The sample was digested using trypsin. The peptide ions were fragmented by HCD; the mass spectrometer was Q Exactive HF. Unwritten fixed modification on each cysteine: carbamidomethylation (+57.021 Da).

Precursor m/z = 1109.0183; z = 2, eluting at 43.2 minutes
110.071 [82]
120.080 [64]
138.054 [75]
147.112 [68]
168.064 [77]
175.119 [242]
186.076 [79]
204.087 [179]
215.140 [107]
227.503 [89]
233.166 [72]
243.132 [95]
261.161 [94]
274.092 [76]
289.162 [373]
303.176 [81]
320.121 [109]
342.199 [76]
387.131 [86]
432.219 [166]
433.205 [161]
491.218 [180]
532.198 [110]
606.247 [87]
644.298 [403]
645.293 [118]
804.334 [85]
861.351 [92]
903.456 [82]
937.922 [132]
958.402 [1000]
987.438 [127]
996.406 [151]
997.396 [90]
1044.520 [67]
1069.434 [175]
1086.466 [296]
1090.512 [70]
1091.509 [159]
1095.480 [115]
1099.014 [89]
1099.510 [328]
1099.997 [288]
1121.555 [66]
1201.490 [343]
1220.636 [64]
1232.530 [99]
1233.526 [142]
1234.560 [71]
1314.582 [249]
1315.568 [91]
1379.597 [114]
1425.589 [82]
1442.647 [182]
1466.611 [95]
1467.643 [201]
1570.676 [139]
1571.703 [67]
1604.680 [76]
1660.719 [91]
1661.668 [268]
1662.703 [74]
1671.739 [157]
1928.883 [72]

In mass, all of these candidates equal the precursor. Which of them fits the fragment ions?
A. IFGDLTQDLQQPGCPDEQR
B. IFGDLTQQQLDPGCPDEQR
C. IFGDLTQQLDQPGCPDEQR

C; IFGDLTQQLDQPGCPDEQR.

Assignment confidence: 99%
Annotated peaks: 120.080 immonium F | 175.119 y1+ | 215.140 internal LT | 233.166 a2+ | 261.161 b2+ | 303.176 y2+ | 320.121 internal FGD | 432.219 y3+ | 433.205 b4+ | 644.298 y5+ | 804.334 y6+ | 861.351 y7+ | 903.456 b8+ | 958.402 y8+ | 1069.434 y9-NH3+ | 1086.466 y9+ | 1099.997 precursor-H2O++ | 1201.490 y10+ | 1314.582 y11+ | 1425.589 y12-NH3+ | 1442.647 y12+ | 1570.676 y13+ | 1671.739 y14+
Probably mixed in: EIVNVGHSFHVNFEDSDNR, charge 2, m/z 1108.02; its peaks: 243.132 b2+ | 289.162 y2+ | 342.199 b3+ | 491.218 y4+ | 606.247 y5+ | 996.406 y8+ | 1232.530 y10+ | 1379.597 y11+